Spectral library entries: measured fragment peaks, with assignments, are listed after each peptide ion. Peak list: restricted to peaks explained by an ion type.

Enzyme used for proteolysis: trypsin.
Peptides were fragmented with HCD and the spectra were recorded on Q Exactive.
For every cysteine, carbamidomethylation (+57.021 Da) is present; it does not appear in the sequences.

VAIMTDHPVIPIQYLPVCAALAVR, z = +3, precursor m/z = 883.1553
183.149=9 (internal IP-28)
197.128=5 (internal PV)
211.144=9 (internal IP)
242.149=1 (internal IQ)
264.134=3 (internal QY-28)
274.187=1 (y2)
284.196=3 (b3)
292.129=3 (internal QY)
303.112=2 (internal CAA)
310.212=1 (internal PVI)
339.202=29 (internal PIQ)
345.224=3 (y3)
357.158=3 (internal PVC)
405.213=2 (internal IQY)
428.195=2 (internal PVCA)
447.271=1 (internal HPVI)
452.286=1 (internal IPIQ)
458.308=3 (y4)
478.770=9 (y9(2+))
499.232=3 (internal PVCAA)
502.266=4 (internal PIQY)
529.345=4 (y5)
535.312=2 (y10(2+))
539.290=3 (b10(2+))
587.817=5 (b11(2+))
600.382=5 (y6)
612.316=2 (internal PVCAAL)
615.349=1 (internal PIQYL)
631.313=1 (b6)
708.387=2 (b13(2+))
708.889=2 (b13(2+) M+1)
740.376=3 (a7)
760.411=15 (y7)
768.369=8 (b7)
789.920=3 (b14(2+))
790.422=3 (b14(2+) M+1)
859.481=5 (y8)
865.423=2 (b8)
936.496=2 (a9)
939.509=1 (y9-17)
956.533=100 (y9)
964.490=8 (b9)
1049.580=5 (a10)
1059.570=1 (b10-18)
1069.618=8 (y10)
1077.575=46 (b10)
1174.637=1 (b11)
1232.681=9 (y11)
1259.717=1 (a12)
1287.711=12 (b12)
1360.741=4 (y12)
1415.770=8 (b13)
1550.837=1 (a14)
1578.833=4 (b14)
1691.911=3 (b15)
1692.916=4 (b15 M+1)
How sure: 99%

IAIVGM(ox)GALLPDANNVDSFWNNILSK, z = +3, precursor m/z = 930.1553
199.181=9 (internal LL-28)
201.124=9 (internal LS)
205.065=10 (internal GM(ox))
213.087=45 (internal PD)
213.160=13 (internal IV)
216.135=10 (y2-18)
227.176=9 (internal LL)
228.134=12 (internal NI)
229.093=19 (internal NN)
234.145=57 (y2)
242.150=15 (internal GAL)
276.101=12 (internal M(ox)GA)
284.124=38 (internal PDA)
298.212=46 (b3)
301.130=11 (internal WN)
304.132=9 (internal VGM(ox))
326.171=16 (internal LPD)
333.123=10 (internal GM(ox)GA)
341.219=10 (internal NIL)
342.178=12 (internal NNI)
347.229=57 (y3)
397.281=10 (b4)
398.167=39 (internal PDAN)
460.313=12 (y4)
512.210=39 (internal PDANN)
574.357=22 (y5)
594.362=9 (b7-64)
601.339=10 (b6)
611.279=38 (internal PDANNV)
658.359=29 (b7)
665.397=10 (b8-64)
688.399=35 (y6)
709.861=12 (y12-18(2+))
729.396=48 (b8)
824.471=9 (b9-18)
842.480=59 (b9)
874.479=44 (y7)
908.927=14 (y16-17(2+))
955.566=42 (b10)
1021.549=20 (y8)
1108.579=34 (y9)
1205.604=9 (y10-18)
1206.582=11 (y10-17)
1223.606=100 (y10)
1322.675=28 (y11)
1418.718=55 (y12-18)
1436.726=10 (y12)
How sure: 99%

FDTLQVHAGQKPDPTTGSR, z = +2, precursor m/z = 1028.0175
175.119=4 (y1)
187.144=2 (internal TL-28)
197.128=1 (internal TL-18)
209.103=3 (internal HA)
215.139=2 (internal TL)
235.108=1 (a2)
237.134=2 (internal VH)
242.150=2 (internal LQ)
263.103=5 (b2)
308.172=1 (internal VHA)
319.172=3 (y3)
343.198=3 (internal TLQ)
346.140=5 (b3-18)
364.150=11 (b3)
365.192=1 (internal QVH)
394.183=2 (internal HAGQ)
420.220=2 (y4)
449.240=2 (a4)
458.225=2 (internal DTLQ)
459.224=4 (b4-18)
477.235=3 (b4)
587.283=2 (b5-18)
600.310=4 (y6-18)
601.293=2 (y6-17)
605.293=6 (b5)
618.321=100 (y6)
676.338=9 (y13(2+))
686.350=2 (b6-18)
704.362=4 (b6)
725.873=5 (y14(2+))
733.344=1 (y7)
781.395=1 (y15-17(2+))
789.903=2 (y15(2+))
790.404=3 (y15(2+) M+1)
830.400=17 (y8)
841.420=9 (b7)
846.444=2 (y16(2+))
846.947=2 (y16(2+) M+1)
884.462=2 (a8)
888.457=1 (y17-17(2+))
896.969=9 (y17(2+))
912.457=9 (b8)
958.495=6 (y9)
969.479=3 (b9)
1019.011=3 (precursor-18(2+))
1019.509=7 (precursor-17(2+))
1069.541=1 (a10)
1086.553=2 (y10)
1097.539=5 (b10)
1126.548=1 (y11-17)
1143.576=17 (y11)
1197.591=1 (y12-17)
1214.613=17 (y12)
1225.633=7 (b11)
1334.651=2 (y13-17)
1351.672=21 (y13)
1419.706=1 (b13-18)
1420.694=2 (b13-17)
1437.712=23 (b13)
1450.741=6 (y14)
1578.797=3 (y15)
How sure: 99%

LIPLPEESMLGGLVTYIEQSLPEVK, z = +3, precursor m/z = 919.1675
198.087=2 (internal QS-18)
199.107=6 (internal PE-28)
199.180=18 (a2)
201.122=4 (internal VT)
211.144=13 (internal IP)
215.138=2 (internal IE-28)
216.097=4 (internal QS)
227.102=23 (internal PE)
227.175=13 (b2)
228.134=2 (internal LGG)
228.171=1 (y2-18)
237.123=7 (internal TY-28)
243.133=4 (internal IE)
246.180=23 (y2)
249.159=7 (internal YI-28)
265.118=6 (internal TY)
277.154=2 (internal YI)
311.170=2 (internal QSL-18)
324.228=7 (b3)
326.170=20 (internal PEV)
327.129=7 (internal EQS-18)
327.201=1 (internal GGLV)
329.181=2 (internal QSL)
345.140=2 (internal EQS)
356.145=13 (internal PEE)
357.212=4 (y3-18)
359.175=2 (internal MLGG)
371.191=2 (internal IEQ)
375.223=4 (y3)
378.202=4 (internal TYI)
437.238=4 (internal PLPE)
437.312=1 (b4)
439.254=1 (internal LPEV)
443.175=4 (internal PEES)
454.266=2 (y4-18)
472.276=100 (y4)
507.244=2 (internal TYIE)
566.281=6 (internal PLPEE)
574.216=5 (internal PEESM)
585.360=10 (y5)
653.309=1 (internal PLPEES)
653.841=2 (y11(2+))
672.390=14 (y6)
687.300=7 (internal PEESML)
782.442=1 (y7-18)
783.430=2 (y7-17)
800.450=9 (y7)
911.481=2 (y8-18)
929.491=21 (y8)
1010.523=2 (b9)
1042.577=17 (y9)
1123.606=2 (b10)
1162.618=2 (b11-18)
1205.637=11 (y10)
1237.647=8 (b12)
1306.685=22 (y11)
1350.737=2 (b13)
1405.755=6 (y12)
1632.878=4 (y15)
How sure: 99%

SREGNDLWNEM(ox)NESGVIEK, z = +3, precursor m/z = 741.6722
159.092=87 (immonium W)
215.139=3 (internal IE-28)
216.098=5 (internal NE-28)
226.082=8 (internal NE-18)
226.119=3 (internal SGV-18)
227.114=6 (b2-17)
243.134=6 (internal IE)
244.093=13 (internal NE)
244.129=5 (internal SGV)
244.140=5 (b2)
258.145=27 (y2-18)
259.075=4 (internal EM(ox)-18)
262.086=4 (internal M(ox)N)
276.155=33 (y2)
277.085=2 (internal EM(ox))
301.129=7 (internal WN)
330.141=4 (b6(2+))
357.212=3 (internal SGVI)
373.118=5 (internal NEM(ox)-18)
389.239=30 (y3)
391.128=7 (internal NEM(ox))
430.172=3 (internal WNE)
479.721=8 (b8(2+))
488.308=4 (y4)
528.231=3 (b9-17(2+))
536.745=5 (b9(2+))
544.247=6 (b5)
545.329=14 (y5)
592.754=3 (b10-17(2+))
601.263=6 (b10(2+))
632.362=29 (y6)
641.266=3 (b6-18)
642.249=3 (b6-17)
659.274=100 (b6)
735.996=4 (precursor-17(3+))
743.392=6 (y7-18)
754.347=3 (b7-18)
755.333=3 (b7-17)
761.403=13 (y7)
772.358=85 (b7)
858.426=4 (y8-17)
875.447=26 (y8)
930.443=17 (a8)
958.435=33 (b8)
1022.483=14 (y9)
1044.488=3 (a9)
1072.481=17 (b9)
1087.527=7 (y10-64)
1133.514=4 (y10-18)
1151.526=9 (y10)
1248.545=5 (y11-17)
1265.567=12 (y11)
1451.650=3 (y12)
How sure: 99%

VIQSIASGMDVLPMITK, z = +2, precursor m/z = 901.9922
129.102=9 (y1-18)
130.086=2 (y1-17)
147.113=7 (y1)
173.128=4 (internal SI-28)
185.128=2 (internal IA)
185.165=29 (a2)
187.144=3 (internal IT-28)
188.103=3 (internal QS-28)
198.087=22 (internal QS-18)
201.105=5 (internal PM-28)
201.123=6 (internal SI)
213.159=20 (b2)
215.139=3 (internal IT)
216.098=20 (internal QS)
229.100=18 (internal PM)
230.150=4 (y2-18)
242.149=12 (internal IQ)
248.160=18 (y2)
254.149=2 (internal SIA-18)
272.160=4 (internal SIA)
304.096=3 (internal GMD)
311.171=23 (internal IQS-18)
329.181=11 (internal IQS)
341.218=21 (b3)
342.184=15 (internal LPM)
361.244=11 (y3)
391.128=5 (internal SGMD)
400.218=4 (internal QSIA)
403.164=3 (internal GMDV)
410.239=36 (b4-18)
428.250=17 (b4)
443.231=8 (internal PMIT)
455.268=3 (internal LPMI)
492.287=5 (y4)
513.339=3 (a5)
523.323=9 (b5-18)
541.333=2 (b5)
571.326=4 (y5-18)
589.337=100 (y5)
612.371=3 (b6)
702.421=18 (y6)
786.908=3 (y15-18(2+))
787.409=3 (y15-18(2+) M+1)
801.489=7 (y7)
916.517=7 (y8)
984.474=3 (b10-18)
1047.556=4 (y9)
1104.578=15 (y10)
1191.610=21 (y11)
1244.641=3 (y12-18)
1262.646=36 (y12)
1375.732=7 (y13)
1462.764=9 (y14)
How sure: 99%